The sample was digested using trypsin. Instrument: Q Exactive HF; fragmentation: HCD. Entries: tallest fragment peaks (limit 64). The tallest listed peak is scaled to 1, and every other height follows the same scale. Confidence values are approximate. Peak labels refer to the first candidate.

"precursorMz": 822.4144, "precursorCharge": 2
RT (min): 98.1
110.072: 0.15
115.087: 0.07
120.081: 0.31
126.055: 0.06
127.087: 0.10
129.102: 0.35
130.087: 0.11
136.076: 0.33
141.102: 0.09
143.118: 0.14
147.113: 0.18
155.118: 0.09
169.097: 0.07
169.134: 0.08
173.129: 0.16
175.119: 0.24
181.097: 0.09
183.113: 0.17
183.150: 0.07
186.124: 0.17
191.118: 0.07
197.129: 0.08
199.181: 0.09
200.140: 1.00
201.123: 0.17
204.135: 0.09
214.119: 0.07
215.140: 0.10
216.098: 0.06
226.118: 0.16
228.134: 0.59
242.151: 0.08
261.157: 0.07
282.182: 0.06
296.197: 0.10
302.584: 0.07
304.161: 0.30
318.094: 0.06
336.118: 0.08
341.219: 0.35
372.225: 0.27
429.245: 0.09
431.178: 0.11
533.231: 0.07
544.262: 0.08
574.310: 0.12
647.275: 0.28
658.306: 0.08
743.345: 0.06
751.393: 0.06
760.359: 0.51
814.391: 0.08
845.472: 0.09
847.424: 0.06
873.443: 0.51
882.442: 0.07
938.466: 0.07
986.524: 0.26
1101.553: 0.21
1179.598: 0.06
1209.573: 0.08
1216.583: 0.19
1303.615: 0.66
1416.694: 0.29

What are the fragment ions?
y1 +R at 175.119 | y2 +E at 304.161 | y4 +ND at 533.231 | y5 +N at 647.275 | y6 +L at 760.359 | y7 +I at 873.443 | y8 +I at 986.524 | y9 +D at 1101.553 | y10 +D at 1216.583 | y11 +S at 1303.615 | y12 +L at 1416.694 | b2 +NL at 228.134 | b3 +L at 341.219 | b6 +SDD at 658.306 | a2 at 200.140 | int LS-CO at 173.129 | int LS-H2O at 183.113 | int LS at 201.123 | int SDD at 318.094 | int LSDD at 431.178

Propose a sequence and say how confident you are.
NLLSDDIILNNDER
Match confidence: secure, 99%

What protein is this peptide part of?
Uncharacterized protein (GEV33_008585, A0A8J6LHY3), residues 864 to 877.

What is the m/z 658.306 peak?
m/z 658.306 is identified as b6, representing the first 6 residues (NLLSDD), charge 1+.

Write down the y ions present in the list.
y1, y2, y4, y5, y6, y7, y8, y9, y10, y11 and y12.